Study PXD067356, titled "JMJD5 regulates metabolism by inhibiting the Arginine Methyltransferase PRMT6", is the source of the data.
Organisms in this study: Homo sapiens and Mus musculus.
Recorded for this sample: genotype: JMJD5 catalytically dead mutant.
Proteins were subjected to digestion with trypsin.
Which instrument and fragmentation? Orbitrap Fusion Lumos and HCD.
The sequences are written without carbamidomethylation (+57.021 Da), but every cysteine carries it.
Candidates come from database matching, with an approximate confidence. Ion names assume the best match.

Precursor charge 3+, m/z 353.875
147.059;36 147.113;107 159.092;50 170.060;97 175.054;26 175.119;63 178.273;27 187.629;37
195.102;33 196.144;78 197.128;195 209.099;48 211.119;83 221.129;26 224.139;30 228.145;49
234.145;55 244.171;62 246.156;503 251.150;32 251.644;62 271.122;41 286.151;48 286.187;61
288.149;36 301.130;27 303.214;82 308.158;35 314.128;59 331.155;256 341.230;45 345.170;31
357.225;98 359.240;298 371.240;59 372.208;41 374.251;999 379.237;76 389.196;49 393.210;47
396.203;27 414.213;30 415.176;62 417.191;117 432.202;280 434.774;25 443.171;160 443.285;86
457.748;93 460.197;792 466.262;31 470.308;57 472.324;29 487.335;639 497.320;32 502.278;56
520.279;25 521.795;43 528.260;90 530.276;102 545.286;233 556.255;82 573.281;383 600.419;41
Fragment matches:
- y1, 147.113
- y2, 303.214
- y3, 374.251
- y3^2, 187.629
- y4, 487.335
- y4^2, 244.171
- y5, 600.419
- y7^2, 443.285
- b1, 175.054
- b2, 331.155
- b3, 460.197
- b4, 573.281
- y2-NH3, 286.187
- y3-NH3, 357.225
- y4-NH3, 470.308
- y7-NH3^2, 434.774
- b2-NH3, 314.128
- b3-NH3, 443.171
- b4-NH3, 556.255
- a1, 147.059
- a3, 432.202
- a4, 545.286
- int(AR), 228.145
- int(RE), 286.151
- int(LAR), 341.230
Peptide call: [+43.0058]-MRELLARK, probability 90%
PTMs: carbamylation on the N-terminus
Chemical formula: C44H82N16O12S
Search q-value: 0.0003
Order taken from the database: none